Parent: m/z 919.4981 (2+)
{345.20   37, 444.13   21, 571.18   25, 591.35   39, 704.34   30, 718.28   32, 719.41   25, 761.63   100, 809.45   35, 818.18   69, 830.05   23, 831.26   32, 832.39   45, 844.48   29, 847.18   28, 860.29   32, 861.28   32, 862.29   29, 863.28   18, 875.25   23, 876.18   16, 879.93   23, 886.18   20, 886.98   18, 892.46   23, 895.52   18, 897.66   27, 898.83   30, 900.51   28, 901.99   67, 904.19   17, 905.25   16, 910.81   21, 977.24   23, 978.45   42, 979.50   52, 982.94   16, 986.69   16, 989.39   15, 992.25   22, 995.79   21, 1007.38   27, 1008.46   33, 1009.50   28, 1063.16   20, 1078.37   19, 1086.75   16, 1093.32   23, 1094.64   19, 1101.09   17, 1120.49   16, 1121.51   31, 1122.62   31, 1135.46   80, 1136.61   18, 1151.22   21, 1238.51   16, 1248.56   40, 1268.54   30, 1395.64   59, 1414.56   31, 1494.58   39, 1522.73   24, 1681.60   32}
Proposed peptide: (tmt)-DILFLFDGSGNLLGQ
Confidence: 65%
Measured neutral mass: 1836.982 Da
Fragment assignments:
{345.20   37 [b1], 444.13   21 [?], 571.18   25 [b3], 591.35   39 [?], 704.34   30 [?], 718.28   32 [b4], 719.41   25 [?], 761.63   100 [?], 809.45   35 [?], 818.18   69 [?], 830.05   23 [?], 831.26   32 [b5], 832.39   45 [?], 844.48   29 [?], 847.18   28 [?], 860.29   32 [y9], 861.28   32 [?], 862.29   29 [?], 863.28   18 [?], 875.25   23 [?], 876.18   16 [?], 879.93   23 [?], 886.18   20 [?], 886.98   18 [?], 892.46   23 [?], 895.52   18 [?], 897.66   27 [?], 898.83   30 [?], 900.51   28 [?], 901.99   67 [?], 904.19   17 [?], 905.25   16 [?], 910.81   21 [?], 977.24   23 [?], 978.45   42 [b6], 979.50   52 [?], 982.94   16 [?], 986.69   16 [?], 989.39   15 [y10-H2O], 992.25   22 [?], 995.79   21 [?], 1007.38   27 [y10], 1008.46   33 [?], 1009.50   28 [?], 1063.16   20 [?], 1078.37   19 [?], 1086.75   16 [?], 1093.32   23 [?], 1094.64   19 [?], 1101.09   17 [?], 1120.49   16 [y11], 1121.51   31 [?], 1122.62   31 [?], 1135.46   80 [?], 1136.61   18 [?], 1151.22   21 [?], 1238.51   16 [?], 1248.56   40 [?], 1268.54   30 [?], 1395.64   59 [?], 1414.56   31 [?], 1494.58   39 [?], 1522.73   24 [?], 1681.60   32 [?]}

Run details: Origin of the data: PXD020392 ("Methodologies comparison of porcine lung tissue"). The material is from Sus scrofa domesticus. Sample details: material: lung tissue; tmt mix: control and hydrogen sulfide inhalation lung samples; fraction: fraction 4. Proteins were digested with trypsin. The mass spectrometer used was Orbitrap Fusion Lumos, with CID as the fragmentation method. Fragment m/z values are accurate only to about 0.5.